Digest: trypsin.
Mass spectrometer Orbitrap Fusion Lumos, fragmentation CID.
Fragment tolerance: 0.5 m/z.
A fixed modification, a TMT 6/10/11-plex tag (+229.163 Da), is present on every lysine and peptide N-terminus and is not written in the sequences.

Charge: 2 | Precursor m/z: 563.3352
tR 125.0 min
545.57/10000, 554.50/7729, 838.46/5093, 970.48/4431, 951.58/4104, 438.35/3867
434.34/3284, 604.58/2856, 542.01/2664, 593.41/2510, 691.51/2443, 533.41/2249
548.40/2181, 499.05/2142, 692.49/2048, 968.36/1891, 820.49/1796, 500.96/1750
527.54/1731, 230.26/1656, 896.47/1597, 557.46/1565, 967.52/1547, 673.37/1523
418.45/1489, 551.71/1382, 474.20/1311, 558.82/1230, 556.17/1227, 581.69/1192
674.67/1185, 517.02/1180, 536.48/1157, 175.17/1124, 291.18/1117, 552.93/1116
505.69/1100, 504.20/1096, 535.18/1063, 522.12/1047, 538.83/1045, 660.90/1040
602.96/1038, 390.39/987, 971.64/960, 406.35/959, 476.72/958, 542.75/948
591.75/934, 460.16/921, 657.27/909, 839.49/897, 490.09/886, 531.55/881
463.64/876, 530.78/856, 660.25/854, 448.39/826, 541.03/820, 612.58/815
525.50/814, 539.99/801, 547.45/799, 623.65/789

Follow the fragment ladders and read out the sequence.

The precursor appears at m/z 563.3352 with charge 2+; its neutral mass is 1124.656 Da.

For the y series, read from the C-terminus and start from water plus a proton (19.018):
y1 175.17: +156.15 = R
y? 593.41: +418.24 = a gap (residues unknown)
y? 692.49: +99.08 = V
Taking the last y ion from MH+ leaves 433.17 = maybe C + T, or F + G, or G + M(+15.99), after taking off the terminal +229.16; order not shown

Here is the b series, read from the N-terminus and starting from a proton (1.007):
b2 434.34: +433.33 = maybe C + T, or F + G, or G + M(+15.99), after taking off the terminal +229.16; order not shown
b3 533.41: +99.07 = V
b4 604.58: +71.17 = A
b5 691.51: +86.93 = S
b6 838.46: +146.95 = F
b7 951.58: +113.12 = L/I
The gap from the last b ion to the whole peptide (MH+, less water) is 156.07, which corresponds to R

Putting the steps together: [433.33 Da]VASFLR. This is not a full sequence. Each L may be isoleucine.

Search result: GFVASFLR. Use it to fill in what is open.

[+229.1629]-GF weighs 433.253, for the gap of 433.33.
Calculated mass 1124.655 Da; observed 1124.656 Da.

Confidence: firm, 99%
Peak annotations: 175.17 [y1], 593.41 [y5], 692.49 [y6], 434.34 [b2], 533.41 [b3], 604.58 [b4], 691.51 [b5], 838.46 [b6], 951.58 [b7], 673.37 [b5-H2O], 820.49 [b6-H2O], 406.35 [a2], 554.50 [prec-H2O^2]